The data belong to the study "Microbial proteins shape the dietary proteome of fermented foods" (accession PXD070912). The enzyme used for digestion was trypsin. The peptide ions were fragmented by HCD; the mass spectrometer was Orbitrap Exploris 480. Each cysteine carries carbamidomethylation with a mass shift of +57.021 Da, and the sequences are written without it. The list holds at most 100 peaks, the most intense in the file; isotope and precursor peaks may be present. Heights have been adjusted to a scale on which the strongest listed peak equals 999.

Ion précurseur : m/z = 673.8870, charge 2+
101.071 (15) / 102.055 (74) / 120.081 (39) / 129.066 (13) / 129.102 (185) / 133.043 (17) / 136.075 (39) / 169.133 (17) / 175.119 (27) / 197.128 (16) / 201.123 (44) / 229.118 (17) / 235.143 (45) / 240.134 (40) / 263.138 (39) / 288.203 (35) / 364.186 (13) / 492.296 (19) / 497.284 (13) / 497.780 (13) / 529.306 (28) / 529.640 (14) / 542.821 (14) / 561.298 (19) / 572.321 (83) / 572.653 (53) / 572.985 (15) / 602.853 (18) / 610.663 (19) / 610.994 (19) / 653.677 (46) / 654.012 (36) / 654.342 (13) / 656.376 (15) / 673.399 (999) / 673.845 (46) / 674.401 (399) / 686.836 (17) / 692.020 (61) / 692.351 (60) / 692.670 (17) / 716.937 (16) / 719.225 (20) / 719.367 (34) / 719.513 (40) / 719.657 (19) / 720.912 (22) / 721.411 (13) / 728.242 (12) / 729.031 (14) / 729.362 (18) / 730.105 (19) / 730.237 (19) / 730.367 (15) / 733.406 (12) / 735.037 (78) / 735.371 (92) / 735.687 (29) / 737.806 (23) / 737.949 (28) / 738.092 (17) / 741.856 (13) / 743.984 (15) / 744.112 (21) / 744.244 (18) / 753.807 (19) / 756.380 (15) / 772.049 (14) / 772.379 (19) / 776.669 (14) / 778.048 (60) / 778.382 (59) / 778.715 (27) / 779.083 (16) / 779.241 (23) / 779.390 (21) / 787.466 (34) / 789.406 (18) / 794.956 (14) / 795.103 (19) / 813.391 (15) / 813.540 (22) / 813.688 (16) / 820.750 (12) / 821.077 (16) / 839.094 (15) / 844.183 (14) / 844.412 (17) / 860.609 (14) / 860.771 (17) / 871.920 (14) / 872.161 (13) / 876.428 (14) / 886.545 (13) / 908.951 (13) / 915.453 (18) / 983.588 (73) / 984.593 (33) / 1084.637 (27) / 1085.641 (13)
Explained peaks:
immonium Y: 136.08
y1: 175.12
a2: 235.14
b2: 263.14
y2: 288.20
b3: 364.19
y9++: 492.30
y10++: 542.82
y5: 561.30
y6-H2O: 656.38
y7: 787.47
y9: 983.59
y9 13C: 984.59
y10: 1084.64
y10 13C: 1085.64
Rank 1: YVTPVLLSADIR
How sure: confident, 99%
Other candidates: -
Formula: C62H103N15O18 | Calculated monoisotopic mass: 1345.7606 Da | Mass error: -0.8 ppm | Backbone bonds with an ion: 6 of 11 | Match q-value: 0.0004